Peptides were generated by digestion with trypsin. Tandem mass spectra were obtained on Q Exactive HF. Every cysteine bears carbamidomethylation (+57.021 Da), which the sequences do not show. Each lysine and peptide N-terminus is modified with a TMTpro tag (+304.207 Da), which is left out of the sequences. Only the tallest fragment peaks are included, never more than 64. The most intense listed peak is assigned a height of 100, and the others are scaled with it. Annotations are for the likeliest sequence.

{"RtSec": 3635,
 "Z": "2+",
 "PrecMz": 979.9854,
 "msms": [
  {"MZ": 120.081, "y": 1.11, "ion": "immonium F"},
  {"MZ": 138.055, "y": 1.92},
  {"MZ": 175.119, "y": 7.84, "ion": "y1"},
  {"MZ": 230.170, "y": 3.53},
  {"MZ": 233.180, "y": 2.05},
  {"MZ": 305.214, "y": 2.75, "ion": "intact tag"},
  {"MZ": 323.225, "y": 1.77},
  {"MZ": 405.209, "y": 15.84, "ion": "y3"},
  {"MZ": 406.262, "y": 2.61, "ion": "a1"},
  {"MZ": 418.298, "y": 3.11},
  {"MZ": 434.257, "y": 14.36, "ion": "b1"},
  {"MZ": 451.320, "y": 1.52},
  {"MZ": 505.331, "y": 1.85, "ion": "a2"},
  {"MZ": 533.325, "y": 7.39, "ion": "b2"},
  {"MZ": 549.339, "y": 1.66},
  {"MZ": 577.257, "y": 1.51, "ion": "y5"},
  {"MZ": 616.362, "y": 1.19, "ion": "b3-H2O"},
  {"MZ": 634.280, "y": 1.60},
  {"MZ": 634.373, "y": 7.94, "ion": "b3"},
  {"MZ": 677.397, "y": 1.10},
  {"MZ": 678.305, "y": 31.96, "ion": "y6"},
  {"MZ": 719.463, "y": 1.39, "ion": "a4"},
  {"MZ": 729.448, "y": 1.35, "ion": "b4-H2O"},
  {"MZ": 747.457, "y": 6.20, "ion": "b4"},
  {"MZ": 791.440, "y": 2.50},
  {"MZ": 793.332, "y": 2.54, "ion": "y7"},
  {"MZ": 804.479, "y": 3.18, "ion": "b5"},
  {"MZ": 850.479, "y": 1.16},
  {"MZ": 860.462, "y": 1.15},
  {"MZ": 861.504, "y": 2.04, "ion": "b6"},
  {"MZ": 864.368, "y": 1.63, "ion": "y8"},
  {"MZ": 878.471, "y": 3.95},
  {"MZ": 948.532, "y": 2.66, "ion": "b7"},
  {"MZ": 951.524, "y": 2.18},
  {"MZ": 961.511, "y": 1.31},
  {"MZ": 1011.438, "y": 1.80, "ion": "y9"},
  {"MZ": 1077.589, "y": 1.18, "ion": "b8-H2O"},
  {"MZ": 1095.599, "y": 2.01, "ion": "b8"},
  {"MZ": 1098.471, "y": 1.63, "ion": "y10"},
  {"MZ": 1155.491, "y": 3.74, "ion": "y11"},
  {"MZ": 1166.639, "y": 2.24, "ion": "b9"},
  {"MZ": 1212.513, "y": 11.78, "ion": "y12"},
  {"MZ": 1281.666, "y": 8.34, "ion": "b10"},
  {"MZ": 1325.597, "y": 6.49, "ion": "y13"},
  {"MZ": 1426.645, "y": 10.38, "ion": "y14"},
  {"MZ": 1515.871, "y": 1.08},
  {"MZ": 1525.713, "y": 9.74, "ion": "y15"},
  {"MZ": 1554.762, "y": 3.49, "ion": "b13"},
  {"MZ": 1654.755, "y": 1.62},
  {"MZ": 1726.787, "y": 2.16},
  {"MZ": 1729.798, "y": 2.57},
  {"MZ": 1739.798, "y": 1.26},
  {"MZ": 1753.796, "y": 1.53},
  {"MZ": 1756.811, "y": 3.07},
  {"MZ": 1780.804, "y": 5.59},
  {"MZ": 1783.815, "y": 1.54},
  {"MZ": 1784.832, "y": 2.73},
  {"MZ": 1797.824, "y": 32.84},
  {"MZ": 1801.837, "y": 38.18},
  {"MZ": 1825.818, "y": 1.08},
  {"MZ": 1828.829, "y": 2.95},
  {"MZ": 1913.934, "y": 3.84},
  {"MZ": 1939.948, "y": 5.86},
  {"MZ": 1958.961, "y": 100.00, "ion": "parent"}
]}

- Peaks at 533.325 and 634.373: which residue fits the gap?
  For a gap of 101.048, the match is threonine (T), with residue mass 101.048.

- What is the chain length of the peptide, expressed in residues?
  Its length is 16 residues.

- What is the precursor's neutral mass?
  First m/z − 1.00728, then × 2: 1957.956 Da.

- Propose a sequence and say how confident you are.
  EVTLGGSFADTGDTER
Reliability: 99%

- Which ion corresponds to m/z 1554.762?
  It is b13 at m/z 1554.762: the first 13 residues (EVTLGGSFADTGD), charge 1+.

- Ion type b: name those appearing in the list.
  b1, b2, b3, b4, b5, b6, b7, b8, b9, b10 and b13.

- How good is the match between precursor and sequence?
  The error is +0.5 ppm relative to the theoretical m/z of 979.9850.

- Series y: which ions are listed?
  y1, y3, y5, y6, y7, y8, y9, y10, y11, y12, y13, y14 and y15.